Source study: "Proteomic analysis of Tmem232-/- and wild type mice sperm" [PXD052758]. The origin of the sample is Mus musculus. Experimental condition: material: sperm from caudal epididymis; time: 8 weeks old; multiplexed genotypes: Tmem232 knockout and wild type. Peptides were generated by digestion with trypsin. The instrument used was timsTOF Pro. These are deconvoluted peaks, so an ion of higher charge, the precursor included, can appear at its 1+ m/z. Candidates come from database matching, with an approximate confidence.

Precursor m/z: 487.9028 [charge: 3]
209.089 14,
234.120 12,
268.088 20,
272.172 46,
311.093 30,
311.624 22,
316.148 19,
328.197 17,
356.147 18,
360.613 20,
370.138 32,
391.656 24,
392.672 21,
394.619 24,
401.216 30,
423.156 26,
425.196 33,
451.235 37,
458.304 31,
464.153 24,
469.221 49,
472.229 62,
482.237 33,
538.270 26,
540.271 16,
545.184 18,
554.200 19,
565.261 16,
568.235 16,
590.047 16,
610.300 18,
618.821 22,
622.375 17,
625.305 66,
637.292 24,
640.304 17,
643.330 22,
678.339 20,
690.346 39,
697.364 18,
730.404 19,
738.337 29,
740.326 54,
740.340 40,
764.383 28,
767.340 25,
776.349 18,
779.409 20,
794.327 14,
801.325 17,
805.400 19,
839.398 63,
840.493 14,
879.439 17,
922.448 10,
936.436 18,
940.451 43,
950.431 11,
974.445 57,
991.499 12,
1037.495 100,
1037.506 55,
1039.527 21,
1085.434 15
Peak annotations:
mz,ion
272.172,y2
401.216,y3
538.270,y4
625.305,y5
740.326,y6
839.398,y7
940.451,y8
1037.506,y9
425.196,b4
922.448,y8-18
209.089,b2-18
482.237,prec-17^3
316.148,int. TVD
637.292,int. PTVDSH
Peptide: PEPTPTVDSHEPR - 0.99
Calculated monoisotopic mass: 1460.6896 Da
Precursor error: -2.1 ppm
Cleavages seen: 8 of 12
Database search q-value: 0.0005
Neutral mass: 1460.687 Da
Termini: one end was not made by the enzyme
Order not fixed by the main ion series: P1-T4, P12-R13